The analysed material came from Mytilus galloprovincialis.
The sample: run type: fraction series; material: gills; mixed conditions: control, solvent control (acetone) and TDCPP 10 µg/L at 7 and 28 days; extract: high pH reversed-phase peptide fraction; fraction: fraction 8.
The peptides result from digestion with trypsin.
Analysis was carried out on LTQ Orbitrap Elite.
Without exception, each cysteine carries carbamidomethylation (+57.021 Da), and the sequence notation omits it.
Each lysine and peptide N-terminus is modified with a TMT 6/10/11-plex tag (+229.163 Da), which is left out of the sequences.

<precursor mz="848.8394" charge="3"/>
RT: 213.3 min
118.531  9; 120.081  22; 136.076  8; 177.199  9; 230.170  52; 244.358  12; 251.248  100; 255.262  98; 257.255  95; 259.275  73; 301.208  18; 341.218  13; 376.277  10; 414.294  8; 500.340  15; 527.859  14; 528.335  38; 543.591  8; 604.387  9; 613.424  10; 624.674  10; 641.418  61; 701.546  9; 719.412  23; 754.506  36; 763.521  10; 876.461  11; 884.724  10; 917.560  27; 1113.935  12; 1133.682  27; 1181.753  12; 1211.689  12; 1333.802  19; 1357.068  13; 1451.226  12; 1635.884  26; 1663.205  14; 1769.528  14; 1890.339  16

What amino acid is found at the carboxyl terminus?
Lysine, i.e. K.

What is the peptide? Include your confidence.
ALNLIYFFTVGKDEVK
How sure: very strong

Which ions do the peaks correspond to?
[(120.081, "Imm-F"), (136.076, "Imm-Y"), (230.170, "intact tag"), (301.208, "b1"), (341.218, "internal-LNL"), (376.277, "y1"), (414.294, "b2"), (500.340, "a3"), (528.335, "b3"), (604.387, "y3"), (613.424, "a4"), (641.418, "b4"), (719.412, "y4"), (754.506, "b5"), (917.560, "b6"), (1133.682, "y6"), (1211.689, "b8"), (1333.802, "y8")]